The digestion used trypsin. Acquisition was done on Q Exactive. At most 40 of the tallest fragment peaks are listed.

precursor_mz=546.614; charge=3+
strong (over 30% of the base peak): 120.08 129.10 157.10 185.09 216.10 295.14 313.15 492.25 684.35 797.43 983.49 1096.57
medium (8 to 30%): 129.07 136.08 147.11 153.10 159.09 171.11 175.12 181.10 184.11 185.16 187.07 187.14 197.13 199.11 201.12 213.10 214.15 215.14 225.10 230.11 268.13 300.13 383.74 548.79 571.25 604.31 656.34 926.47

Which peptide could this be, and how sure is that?
GATPSQIGEILRDSHG
Certainty: 0.99

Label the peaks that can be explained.
129.07 = b2+, 157.10 = internal-PS-CO, 171.11 = internal-IG, 181.10 = internal-TP-H2O, 185.09 = internal-PS, 187.07 = internal-GE, 199.11 = internal-TP, 213.10 = y2+, 216.10 = internal-SQ, 225.10 = internal-SH, 230.11 = b3+, 295.14 = internal-PSQ-H2O, 300.13 = y3+, 313.15 = internal-PSQ, 492.25 = y9++, 548.79 = y10++, 604.31 = y11-NH3++, 656.34 = y12++, 684.35 = y6+, 797.43 = y7+, 926.47 = y8+, 983.49 = y9+, 1096.57 = y10+

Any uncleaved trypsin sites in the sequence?
1 missed: after R12.

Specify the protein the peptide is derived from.
Small ribosomal subunit protein uS15 N-terminal domain-containing protein (AA0117_g8614, A0A177DR99, Alternaria alternata), residues 44 to 59.

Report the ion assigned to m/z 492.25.
The ion y9++ accounts for m/z 492.25: the last 9 residues (GEILRDSHG), charge 2+.

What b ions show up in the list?
b2 and b3.